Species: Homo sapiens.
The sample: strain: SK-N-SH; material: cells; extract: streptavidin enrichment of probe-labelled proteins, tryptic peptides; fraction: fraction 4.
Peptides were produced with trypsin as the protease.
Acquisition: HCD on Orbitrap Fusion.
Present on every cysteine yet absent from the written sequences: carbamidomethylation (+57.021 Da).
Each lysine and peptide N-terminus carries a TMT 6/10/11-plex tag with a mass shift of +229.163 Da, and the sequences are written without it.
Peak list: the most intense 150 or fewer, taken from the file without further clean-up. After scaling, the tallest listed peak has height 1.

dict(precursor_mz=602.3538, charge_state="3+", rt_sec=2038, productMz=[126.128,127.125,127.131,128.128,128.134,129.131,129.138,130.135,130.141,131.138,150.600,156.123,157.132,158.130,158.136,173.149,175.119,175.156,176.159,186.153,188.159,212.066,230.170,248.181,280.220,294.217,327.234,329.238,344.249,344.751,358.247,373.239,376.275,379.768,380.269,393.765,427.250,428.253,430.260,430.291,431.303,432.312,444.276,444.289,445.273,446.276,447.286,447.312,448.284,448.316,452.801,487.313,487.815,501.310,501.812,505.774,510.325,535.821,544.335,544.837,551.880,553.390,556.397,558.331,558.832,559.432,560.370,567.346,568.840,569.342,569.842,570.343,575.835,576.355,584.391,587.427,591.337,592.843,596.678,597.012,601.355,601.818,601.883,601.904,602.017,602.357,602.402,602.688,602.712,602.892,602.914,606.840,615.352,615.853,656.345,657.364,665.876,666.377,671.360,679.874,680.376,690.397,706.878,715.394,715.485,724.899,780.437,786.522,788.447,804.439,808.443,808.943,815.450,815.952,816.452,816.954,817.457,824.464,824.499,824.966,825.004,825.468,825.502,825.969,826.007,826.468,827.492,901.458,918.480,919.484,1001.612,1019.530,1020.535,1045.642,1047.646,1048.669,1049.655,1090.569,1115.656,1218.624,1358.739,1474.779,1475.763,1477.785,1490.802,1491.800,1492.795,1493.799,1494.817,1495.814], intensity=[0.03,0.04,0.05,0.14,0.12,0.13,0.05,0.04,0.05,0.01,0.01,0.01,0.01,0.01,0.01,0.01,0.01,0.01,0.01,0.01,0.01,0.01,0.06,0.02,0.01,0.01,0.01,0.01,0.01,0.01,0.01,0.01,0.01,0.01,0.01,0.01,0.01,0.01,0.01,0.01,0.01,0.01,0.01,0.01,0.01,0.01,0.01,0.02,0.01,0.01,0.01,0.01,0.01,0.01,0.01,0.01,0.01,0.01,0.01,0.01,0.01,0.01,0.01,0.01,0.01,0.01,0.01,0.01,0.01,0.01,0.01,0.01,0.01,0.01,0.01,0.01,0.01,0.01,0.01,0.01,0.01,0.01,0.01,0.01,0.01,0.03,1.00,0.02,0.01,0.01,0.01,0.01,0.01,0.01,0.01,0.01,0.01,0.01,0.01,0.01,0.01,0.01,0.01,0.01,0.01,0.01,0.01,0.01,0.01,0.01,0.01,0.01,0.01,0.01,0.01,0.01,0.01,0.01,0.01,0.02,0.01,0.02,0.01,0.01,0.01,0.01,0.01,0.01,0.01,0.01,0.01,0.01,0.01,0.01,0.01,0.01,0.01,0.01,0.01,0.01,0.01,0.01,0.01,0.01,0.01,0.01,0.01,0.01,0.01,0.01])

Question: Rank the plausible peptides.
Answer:
#1 KQATNNNEAK	very high

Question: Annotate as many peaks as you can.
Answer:
reporter ion 126.128
reporter ion 127.125
reporter ion 127.131
reporter ion 128.128
reporter ion 128.134
reporter ion 129.131
reporter ion 129.138
reporter ion 130.135
reporter ion 130.141
reporter ion 131.138
tag ion 230.170
b1++ 294.217
b2++ 358.247
y1+ 376.275
b3++ 393.765
b4++ 444.289
y2+ 447.312
y2+ isotope 448.316
b5++ 501.310
b5++ isotope 501.812
b6++ 558.331
b6++ isotope 558.832
a1+ 559.432
y3+ 576.355
b1+ 587.427
prec-NH3+++ 596.678
prec-NH3+++ isotope 597.012
prec+++ 602.357
prec+++ isotope 602.688
b7-NH3++ 606.840
b7++ 615.352
b7++ isotope 615.853
b8-NH3++ 671.360
b8++ 679.874
b8++ isotope 680.376
y4+ 690.397
b9-NH3++ 706.878
b9++ 715.394
b2+ 715.485
b3+ 786.522
y5+ 804.439
y6-NH3+ 901.458
y6+ 918.480
y6+ isotope 919.484
b5+ 1001.612
y7+ 1019.530
y7+ isotope 1020.535
y8+ 1090.569
b6+ 1115.656
y9+ 1218.624
b8+ 1358.739

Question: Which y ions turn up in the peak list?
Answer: y1, y2, y3, y4, y5, y6, y7, y8 and y9.

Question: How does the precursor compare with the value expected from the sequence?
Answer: We calculate m/z 602.3543, so the error is -0.9 ppm.